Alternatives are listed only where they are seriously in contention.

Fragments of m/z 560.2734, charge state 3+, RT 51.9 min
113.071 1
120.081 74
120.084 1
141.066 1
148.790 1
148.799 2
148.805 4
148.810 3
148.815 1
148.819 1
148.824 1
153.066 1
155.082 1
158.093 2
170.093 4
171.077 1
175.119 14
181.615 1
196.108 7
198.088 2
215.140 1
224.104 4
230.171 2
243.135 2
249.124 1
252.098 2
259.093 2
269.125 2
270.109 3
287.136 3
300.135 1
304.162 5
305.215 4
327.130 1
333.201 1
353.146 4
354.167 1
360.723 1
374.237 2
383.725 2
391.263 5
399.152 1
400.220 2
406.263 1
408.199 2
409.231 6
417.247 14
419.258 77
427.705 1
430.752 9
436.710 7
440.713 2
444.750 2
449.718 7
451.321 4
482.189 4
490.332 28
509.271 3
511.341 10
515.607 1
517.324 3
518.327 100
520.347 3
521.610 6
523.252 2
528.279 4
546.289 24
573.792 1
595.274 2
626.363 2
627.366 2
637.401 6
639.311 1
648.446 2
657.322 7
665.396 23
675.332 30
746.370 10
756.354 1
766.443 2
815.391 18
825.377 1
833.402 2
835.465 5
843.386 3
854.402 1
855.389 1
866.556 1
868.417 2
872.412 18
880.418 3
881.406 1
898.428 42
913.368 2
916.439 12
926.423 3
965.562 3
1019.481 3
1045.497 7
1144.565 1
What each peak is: 175.119 y1 +R | 304.162 y2 +E | 417.247 y3 +L | 546.289 y4 +E | 675.332 y5 +E | 746.370 y6 +A | 913.368 y7 +S[+79.9663] | 419.258 b1 +[+304.2071]-N | 518.327 b2 +V | 665.396 b3 +F | 766.443 b4 +T | 158.093 y1-NH3 | 287.136 y2-NH3 | 400.220 y3-NH3 | 528.279 y4-H2O | 657.322 y5-H2O | 815.391 y7-H3PO4 | 408.199 y7-H3PO4^2 | 916.439 y8-H3PO4 | 835.465 b5-H3PO4 | 391.263 a1 | 490.332 a2 | 637.401 a3 | 215.140 int(EL-CO) | 243.135 int(EL) | 249.124 int(FT) | 259.093 int(EE) | 120.081 imm F | 305.215 intact tag
Interpretation: [+304.2071]-NVFTS[+79.9663]AEELER
Probability correct: 99%
Next best: none
Modifications: a TMTpro tag on the N-terminus and phosphorylation on S5; Mass error: +2.9 ppm; Matched intensity: 67%; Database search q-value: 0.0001; Order taken from the database: none

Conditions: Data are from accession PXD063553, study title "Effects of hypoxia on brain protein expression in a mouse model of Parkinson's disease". The sample derives from Mus musculus. Substantia nigra lysed in urea/SDS EPPS buffer, reduced, alkylated, SP3 cleanup, Lys-C/trypsin digestion, TMTpro labelling and pooling; Fe-NTA phosphopeptide enrichment, flow-through for total proteome with basic reversed-phase fractionation; Orbitrap Fusion Lumos/Eclipse LC-MS/MS. Cleaved with trypsin. The method of fragmentation was HCD.